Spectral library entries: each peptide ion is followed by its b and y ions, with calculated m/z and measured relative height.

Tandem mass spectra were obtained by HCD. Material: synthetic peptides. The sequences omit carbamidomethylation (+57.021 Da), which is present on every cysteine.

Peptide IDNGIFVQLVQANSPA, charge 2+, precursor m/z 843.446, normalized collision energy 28
(187.108 1.000) (y2)
(229.118 0.040) (b2)
(274.140 0.230) (y3)
(400.183 0.150) (b4)
(513.267 0.090) (b5)
(587.278 0.160) (y6)
(660.335 0.050) (b6)
(686.347 0.080) (y7)
(759.404 0.070) (b7)
(799.431 0.030) (y8)
(887.462 0.090) (b8)
(927.489 0.100) (y9)
(1000.546 0.110) (b9)
(1099.615 0.080) (b10)
(1173.626 0.030) (y11)
(1227.673 0.050) (b11)
(1499.785 0.080) (b14)

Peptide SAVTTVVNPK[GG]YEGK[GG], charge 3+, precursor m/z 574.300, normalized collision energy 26
(131.081 0.390) (y1^2)
(159.076 0.550) (b2)
(258.145 0.340) (b3)
(261.156 0.170) (y1)
(318.177 0.320) (y2)
(359.193 0.150) (b4)
(447.220 0.170) (y3)
(460.240 0.060) (b5)
(475.241 0.320) (y6^2)
(532.262 0.180) (y7^2)
(559.309 0.100) (b6)
(581.796 0.170) (y8^2)
(610.283 0.380) (y4)
(631.330 0.140) (y9^2)
(681.854 0.340) (y10^2)
(732.378 0.610) (y11^2)
(781.912 0.250) (y12^2)
(852.421 0.090) (y5)
(949.474 1.000) (y6)
(1063.517 0.540) (y7)
(1162.585 0.290) (y8)
(1261.654 0.050) (y9)
(1362.701 0.050) (y10)

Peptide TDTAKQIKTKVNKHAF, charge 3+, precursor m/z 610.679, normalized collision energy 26
(166.086 0.310) (y1)
(217.082 0.379) (b2)
(237.123 0.448) (y2)
(318.130 0.207) (b3)
(374.182 0.586) (y3)
(472.769 0.345) (y8^2)
(494.277 0.172) (b9^2)
(558.325 0.448) (b10^2)
(607.859 0.207) (b11^2)
(616.320 0.207) (y5)
(657.388 0.345) (y11^2)
(715.389 0.310) (y6)
(721.436 0.345) (y12^2)
(728.928 1.000) (b13^2)
(756.954 0.379) (y13^2)
(758.404 0.310) (b7)
(797.457 0.414) (b14^2)
(807.478 0.965) (y14^2)
(944.531 0.310) (y8)

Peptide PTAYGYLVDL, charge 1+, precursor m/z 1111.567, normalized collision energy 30
(199.108 0.180) (b2)
(270.145 0.680) (b3)
(433.208 0.330) (b4)
(490.230 0.480) (b5)
(653.293 1.000) (b6)
(766.377 0.720) (b7)
(865.445 0.150) (b8)
(980.472 0.290) (b9)

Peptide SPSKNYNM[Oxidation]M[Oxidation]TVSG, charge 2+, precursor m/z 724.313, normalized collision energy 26
(163.071 0.320) (y2)
(185.092 0.290) (b2)
(262.140 0.240) (y3)
(272.124 0.130) (b3)
(400.219 0.240) (b4)
(514.262 0.170) (b5)
(543.223 0.260) (b9^2)
(593.747 1.000) (b10^2)
(643.281 0.900) (b11^2)
(677.325 0.320) (b6)
(680.797 0.140) (y12^2)
(686.797 0.510) (b12^2)
(771.301 0.230) (y7)
(791.368 0.330) (b7)
(938.404 0.230) (b8)
(1085.439 0.160) (b9)
(1186.487 0.200) (b10)
(1263.534 0.200) (y11)